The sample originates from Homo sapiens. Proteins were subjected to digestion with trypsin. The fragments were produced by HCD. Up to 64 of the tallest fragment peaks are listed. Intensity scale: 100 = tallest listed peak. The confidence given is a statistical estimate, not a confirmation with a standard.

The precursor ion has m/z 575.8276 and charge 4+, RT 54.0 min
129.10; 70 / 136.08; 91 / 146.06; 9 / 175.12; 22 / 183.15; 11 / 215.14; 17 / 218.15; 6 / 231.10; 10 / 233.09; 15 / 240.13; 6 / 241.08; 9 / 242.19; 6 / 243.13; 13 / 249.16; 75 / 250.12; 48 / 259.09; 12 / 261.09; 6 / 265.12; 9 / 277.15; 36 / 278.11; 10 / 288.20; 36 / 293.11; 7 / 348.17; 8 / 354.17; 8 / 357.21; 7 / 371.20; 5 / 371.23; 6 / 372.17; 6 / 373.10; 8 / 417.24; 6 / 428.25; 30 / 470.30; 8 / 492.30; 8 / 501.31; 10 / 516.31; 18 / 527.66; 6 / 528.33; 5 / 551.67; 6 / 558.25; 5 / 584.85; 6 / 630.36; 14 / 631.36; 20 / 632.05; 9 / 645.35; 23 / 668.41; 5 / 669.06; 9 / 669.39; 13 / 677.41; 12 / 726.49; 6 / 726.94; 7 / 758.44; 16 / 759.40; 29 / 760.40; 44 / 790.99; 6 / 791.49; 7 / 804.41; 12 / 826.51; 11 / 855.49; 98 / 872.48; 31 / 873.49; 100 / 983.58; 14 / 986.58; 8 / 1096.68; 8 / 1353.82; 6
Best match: NYEEIAKVEKLKPLEVELR
Reliability: 99%
Chemical formula: C104H174N26O32
Calculated monoisotopic mass: 2299.2787 Da
Mass error: +1.1 ppm
From protein: Transmembrane emp24 domain-containing protein 10 (TMED10, P49755)
Protein positions: 134-152
Taxon: Homo sapiens
Measured neutral mass: 2299.281 Da
Fragment matches: {"136.08": "Y immonium", "175.12": "y1", "215.14": "internal-EI-CO", "231.10": "internal-EE-CO", "241.08": "internal-EE-H2O", "242.19": "internal-KL", "243.13": "internal-EI", "250.12": "a2", "259.09": "internal-EE", "261.09": "b2-NH3", "265.12": "internal-YE-CO", "278.11": "b2", "288.20": "y2", "293.11": "internal-YE", "354.17": "internal-EEI-H2O", "357.21": "internal-KVE", "371.23": "internal-EKL", "372.17": "internal-EEI", "417.24": "y3", "428.25": "y7++", "470.30": "internal-VEKL", "492.30": "y8++", "516.31": "y4", "527.66": "y13+++", "632.05": "y16+++", "645.35": "y5", "668.41": "y11-H2O++", "677.41": "y11++", "726.94": "y12++", "758.44": "y6", "790.99": "y13++", "791.49": "y13++ isotope", "826.51": "y14++", "855.49": "y7", "983.58": "y8", "1096.68": "y9"}